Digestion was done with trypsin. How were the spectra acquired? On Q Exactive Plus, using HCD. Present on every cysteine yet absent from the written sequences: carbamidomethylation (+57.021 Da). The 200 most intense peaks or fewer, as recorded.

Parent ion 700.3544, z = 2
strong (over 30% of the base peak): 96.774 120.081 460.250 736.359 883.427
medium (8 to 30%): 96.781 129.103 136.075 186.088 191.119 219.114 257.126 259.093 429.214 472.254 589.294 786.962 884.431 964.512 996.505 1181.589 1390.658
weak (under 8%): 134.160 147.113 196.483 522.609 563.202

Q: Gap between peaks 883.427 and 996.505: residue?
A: Here the gap is 113.078, a match for leucine or isoleucine (L/I) with its residue mass of 113.084.

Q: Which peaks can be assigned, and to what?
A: 460.250 (y4); 589.294 (y5 +E); 736.359 (y6 +F); 883.427 (y7 +F); 996.505 (y8 +L); 1181.589 (y10 +AN); 219.114 (b2 +FA); 191.119 (a2); 186.088 (internal AN); 120.081 (imm F); 884.431 (y7 M+1)

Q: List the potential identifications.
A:
  FAANLFFEPSTR - almost certain, 99%

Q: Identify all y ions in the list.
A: y4, y5, y6, y7, y8 and y10.

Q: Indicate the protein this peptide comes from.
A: Aspartate carbamoyltransferase catalytic subunit (pyrB, P05654, Bacillus subtilis), residues 38 to 49.